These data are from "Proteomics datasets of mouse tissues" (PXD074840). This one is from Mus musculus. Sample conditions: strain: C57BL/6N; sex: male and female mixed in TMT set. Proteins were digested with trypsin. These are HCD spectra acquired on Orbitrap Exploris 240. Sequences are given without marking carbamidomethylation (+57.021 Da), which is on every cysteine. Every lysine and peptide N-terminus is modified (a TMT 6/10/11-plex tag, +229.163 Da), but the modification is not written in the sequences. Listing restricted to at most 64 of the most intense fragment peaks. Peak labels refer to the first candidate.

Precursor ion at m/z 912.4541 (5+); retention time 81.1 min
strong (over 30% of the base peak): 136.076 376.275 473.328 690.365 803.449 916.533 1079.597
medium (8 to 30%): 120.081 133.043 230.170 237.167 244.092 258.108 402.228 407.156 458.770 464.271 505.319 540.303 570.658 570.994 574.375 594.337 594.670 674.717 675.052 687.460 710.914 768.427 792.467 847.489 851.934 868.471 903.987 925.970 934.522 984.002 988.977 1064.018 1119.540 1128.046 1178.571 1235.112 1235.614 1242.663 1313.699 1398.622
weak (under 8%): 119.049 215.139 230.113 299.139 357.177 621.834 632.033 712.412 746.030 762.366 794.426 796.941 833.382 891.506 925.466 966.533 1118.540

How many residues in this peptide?
The peptide is 32 residues long.

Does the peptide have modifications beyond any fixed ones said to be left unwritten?
No, none to report.

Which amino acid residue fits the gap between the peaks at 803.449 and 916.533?
Peak-to-peak difference 113.084; matches leucine or isoleucine (L/I), residue mass 113.084.

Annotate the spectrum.
376.275 (y1 +K), 473.328 (y2 +P), 237.167 (y2^2), 574.375 (y3 +T), 687.460 (y4 +L), 847.489 (y5 +C), 934.522 (y6 +S), 710.914 (y8^2 +KE), 768.427 (y9^2 +D), 868.471 (y11^2 +EA), 903.987 (y12^2 +A), 984.002 (y13^2 +C), 1064.018 (y14^2 +C), 1128.046 (y15^2 +Q), 1178.571 (y16^2 +T), 1235.112 (y17^2 +L), 464.271 (b2 +YA), 690.365 (b4 +PE), 803.449 (b5 +L), 916.533 (b6 +L), 1079.597 (b7 +Y), 1242.663 (b8 +Y), 1313.699 (b9 +A), 1119.540 (y15-17^2), 215.139 (internal LT), 230.113 (internal TQ), 244.092 (internal NE), 258.108 (internal EQ), 357.177 (internal NEI), 407.156 (internal YNE), 133.043 (immonium C(cam)), 136.076 (immonium Y), 230.170 (whole tag), 1235.614 (y17^2 iso1)

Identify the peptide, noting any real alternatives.
#1 YAPELLYYAEQYNEILTQCCAEADKESCLTPK, probability 99%

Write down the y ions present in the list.
y1, y2, y3, y4, y5, y6, y8, y9, y11, y12, y13, y14, y15, y16 and y17.

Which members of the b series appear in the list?
b2, b4, b5, b6, b7, b8 and b9.

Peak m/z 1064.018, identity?
For m/z 1064.018, the assignment is y14^2: the last 14 residues (CCAEADKESCLTPK), charge 2+.

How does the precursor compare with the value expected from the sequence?
Calc. m/z 912.4545, error -0.5 ppm.